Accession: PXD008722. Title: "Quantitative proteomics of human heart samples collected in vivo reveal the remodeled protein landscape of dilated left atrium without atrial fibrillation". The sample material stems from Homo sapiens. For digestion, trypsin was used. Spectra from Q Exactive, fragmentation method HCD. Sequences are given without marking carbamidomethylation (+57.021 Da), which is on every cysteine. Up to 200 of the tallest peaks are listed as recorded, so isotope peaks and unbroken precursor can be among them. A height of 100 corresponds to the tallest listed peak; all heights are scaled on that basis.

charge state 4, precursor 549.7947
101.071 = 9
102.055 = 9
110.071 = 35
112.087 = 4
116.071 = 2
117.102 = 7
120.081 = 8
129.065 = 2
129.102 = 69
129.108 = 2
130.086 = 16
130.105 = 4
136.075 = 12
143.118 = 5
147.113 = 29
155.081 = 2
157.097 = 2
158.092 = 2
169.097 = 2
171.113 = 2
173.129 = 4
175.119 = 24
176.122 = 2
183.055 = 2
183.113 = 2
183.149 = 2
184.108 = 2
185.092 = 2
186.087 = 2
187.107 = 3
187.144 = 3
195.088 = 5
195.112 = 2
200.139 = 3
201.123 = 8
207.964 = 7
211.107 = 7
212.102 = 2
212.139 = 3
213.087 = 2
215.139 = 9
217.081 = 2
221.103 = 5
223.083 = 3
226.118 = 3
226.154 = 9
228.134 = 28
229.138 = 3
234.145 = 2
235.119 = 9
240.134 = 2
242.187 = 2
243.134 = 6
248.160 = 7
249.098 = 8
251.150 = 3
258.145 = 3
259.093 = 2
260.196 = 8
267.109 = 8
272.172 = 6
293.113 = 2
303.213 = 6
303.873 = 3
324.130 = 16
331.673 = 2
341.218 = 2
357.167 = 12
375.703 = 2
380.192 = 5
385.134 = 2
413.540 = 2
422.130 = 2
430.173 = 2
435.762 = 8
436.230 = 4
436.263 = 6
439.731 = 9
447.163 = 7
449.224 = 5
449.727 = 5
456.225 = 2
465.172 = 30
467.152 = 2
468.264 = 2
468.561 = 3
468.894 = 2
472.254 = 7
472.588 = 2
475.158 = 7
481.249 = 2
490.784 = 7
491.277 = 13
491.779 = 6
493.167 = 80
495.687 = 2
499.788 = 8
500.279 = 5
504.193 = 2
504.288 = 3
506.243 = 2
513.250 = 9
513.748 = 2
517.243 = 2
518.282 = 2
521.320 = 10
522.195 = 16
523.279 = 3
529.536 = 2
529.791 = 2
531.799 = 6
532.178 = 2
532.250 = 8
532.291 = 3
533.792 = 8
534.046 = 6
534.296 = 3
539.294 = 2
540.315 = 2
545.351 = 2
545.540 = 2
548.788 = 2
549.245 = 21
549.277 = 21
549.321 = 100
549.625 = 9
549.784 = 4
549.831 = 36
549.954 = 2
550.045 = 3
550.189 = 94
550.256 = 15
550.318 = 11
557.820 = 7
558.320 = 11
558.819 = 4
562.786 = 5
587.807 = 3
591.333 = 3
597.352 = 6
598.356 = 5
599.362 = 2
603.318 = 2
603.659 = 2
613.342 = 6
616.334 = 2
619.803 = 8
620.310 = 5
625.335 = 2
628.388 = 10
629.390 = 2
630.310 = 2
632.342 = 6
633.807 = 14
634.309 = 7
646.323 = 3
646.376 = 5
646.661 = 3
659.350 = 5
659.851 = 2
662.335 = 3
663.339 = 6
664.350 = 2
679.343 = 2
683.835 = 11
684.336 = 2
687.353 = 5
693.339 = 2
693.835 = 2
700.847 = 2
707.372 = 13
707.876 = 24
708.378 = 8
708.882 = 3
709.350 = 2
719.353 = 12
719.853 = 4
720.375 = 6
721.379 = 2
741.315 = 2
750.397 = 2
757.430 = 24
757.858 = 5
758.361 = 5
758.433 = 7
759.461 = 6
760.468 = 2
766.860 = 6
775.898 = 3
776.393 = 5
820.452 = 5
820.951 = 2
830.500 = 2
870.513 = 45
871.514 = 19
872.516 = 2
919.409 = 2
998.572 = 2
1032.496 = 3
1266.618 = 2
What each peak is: 147.113 -> y1 +K; 260.196 -> y2 +I; 518.282 -> y4 +EE; 646.376 -> y5 +K; 759.461 -> y6 +L; 830.500 -> y7 +A; 613.342 -> b5; 750.397 -> b6 +H; 375.703 -> b6^2; 439.731 -> b7^2 +Q; 513.250 -> b8^2 +M(+15.99); 562.786 -> b9^2 +V; 619.803 -> b10^2 +N; 413.540 -> b10^3; 683.835 -> b11^2 +Q; 456.225 -> b11^3; 719.353 -> b12^2 +A; 775.898 -> b13^2 +L; 603.318 -> b15^3 +KE; 646.323 -> b16^3 +E; 129.102 -> y1-H2O; 130.086 -> y1-NH3; 242.187 -> y2-H2O; 533.792 -> precursor-CH4SO^4; 545.540 -> precursor-NH3^4; 101.071 -> immonium Q; 102.055 -> immonium E; 110.071 -> immonium H; 112.087 -> immonium R-NH3; 130.105 -> y1-H2O isotope; 513.748 -> b8^2 isotope; 534.046 -> precursor-CH4SO^4 isotope; 534.296 -> precursor-CH4SO^4 2nd isotope; 620.310 -> b10^2 isotope; 646.661 -> b16^3 isotope; 684.336 -> b11^2 isotope; 719.853 -> b12^2 isotope; 760.468 -> y6 isotope
Match: RTVQQHQM(+15.99)VNQALKEEIK (prob. 0.99)
Theoretical neutral mass: 2195.1481 Da
Intensity explained: 21%
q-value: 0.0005
Taxon: Homo sapiens
Residues the ladder does not order: R1-Q5